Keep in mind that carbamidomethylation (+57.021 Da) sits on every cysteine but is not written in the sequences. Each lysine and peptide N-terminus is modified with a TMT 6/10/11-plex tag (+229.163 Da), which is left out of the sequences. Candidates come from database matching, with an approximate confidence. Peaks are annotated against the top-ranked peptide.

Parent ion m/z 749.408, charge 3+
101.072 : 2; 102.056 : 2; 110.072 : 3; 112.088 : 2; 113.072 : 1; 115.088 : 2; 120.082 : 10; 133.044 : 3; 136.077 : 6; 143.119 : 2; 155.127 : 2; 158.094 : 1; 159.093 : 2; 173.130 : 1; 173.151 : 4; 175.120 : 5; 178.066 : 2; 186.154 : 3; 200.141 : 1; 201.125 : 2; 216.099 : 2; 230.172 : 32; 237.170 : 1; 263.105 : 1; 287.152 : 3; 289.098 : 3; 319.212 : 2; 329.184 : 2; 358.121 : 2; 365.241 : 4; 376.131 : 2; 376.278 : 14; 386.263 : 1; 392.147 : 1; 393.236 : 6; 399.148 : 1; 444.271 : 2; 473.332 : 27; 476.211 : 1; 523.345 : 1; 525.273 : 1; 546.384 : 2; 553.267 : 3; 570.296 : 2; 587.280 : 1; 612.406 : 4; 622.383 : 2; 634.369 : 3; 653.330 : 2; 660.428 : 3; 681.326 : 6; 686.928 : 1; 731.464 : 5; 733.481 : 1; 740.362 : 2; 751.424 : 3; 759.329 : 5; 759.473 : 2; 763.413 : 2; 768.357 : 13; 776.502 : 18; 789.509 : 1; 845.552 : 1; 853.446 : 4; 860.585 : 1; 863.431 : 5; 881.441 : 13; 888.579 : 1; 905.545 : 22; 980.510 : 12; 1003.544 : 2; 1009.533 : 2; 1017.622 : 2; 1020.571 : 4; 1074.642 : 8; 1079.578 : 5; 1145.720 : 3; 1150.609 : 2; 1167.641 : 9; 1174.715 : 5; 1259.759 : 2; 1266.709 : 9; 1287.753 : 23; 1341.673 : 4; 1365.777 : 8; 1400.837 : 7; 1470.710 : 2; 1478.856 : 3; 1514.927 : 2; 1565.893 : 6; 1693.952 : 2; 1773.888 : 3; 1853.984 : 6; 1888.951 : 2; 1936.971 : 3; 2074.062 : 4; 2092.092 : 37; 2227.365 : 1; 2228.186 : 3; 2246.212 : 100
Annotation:
- 376.28: y1
- 473.33: y2
- 237.17: y2^2
- 776.50: y4
- 905.55: y5
- 1020.57: y6
- 1167.64: y7
- 1266.71: y8
- 1365.78: y9
- 1478.86: y10
- 1565.89: y11
- 1693.95: y12
- 1853.98: y13
- 393.24: b1
- 553.27: b2
- 681.33: b3
- 768.36: b4
- 881.44: b5
- 980.51: b6
- 1079.58: b7
- 1341.67: b9
- 1470.71: b10
- 1773.89: b12
- 612.41: y3-17
- 759.47: y4-17
- 444.27: y5-18^2
- 1003.54: y6-17
- 1150.61: y7-17
- 863.43: b5-18
- 365.24: a1
- 525.27: a2
- 653.33: a3
- 740.36: a4
- 853.45: a5
- 2246.21: parent
- 173.13: internal-SL-28
- 201.13: internal-SL
- 216.10: internal-QS
- 263.11: internal-FD
- 289.10: internal-CQ
- 329.18: internal-QSL
- 358.12: internal-CQS-18
- 376.13: internal-CQS
- 392.15: internal-FDE
- 101.07: imm Q
- 102.06: imm E
- 112.09: imm R-17
- 120.08: imm F
- 133.04: imm C(cam)
- 136.08: imm Y
- 230.17: tag ion
Proposed peptide: YCQSLVVFDEFRPK
Certainty: 99%
Molecular formula: C98[13C]8H162N22[15N]2O27S
Share of listed intensity explained: 69%
Backbone bonds with an ion: 12 of 13
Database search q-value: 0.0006
Protein: Phenylalanine--tRNA ligase beta subunit (pheT, Q0KBY8)
Precursor neutral mass: 2245.202 Da

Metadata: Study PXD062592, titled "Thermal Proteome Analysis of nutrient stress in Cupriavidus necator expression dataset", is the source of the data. The sample was taken from Cupriavidus necator H16. Cells lysed in urea or heated over a 30–100 °C gradient then lysed; tryptic digestion, TMT-10plex labelling for thermal profiling; nano-LC C18, 300 min gradient; Q Exactive positive mode, top-12 DDA HCD; MaxQuant search. Conditions of this sample: strain: H16; material: cells. The enzyme used for digestion was trypsin. The measurements were made on Q Exactive. Note that fragments of known charge are reported as if singly charged.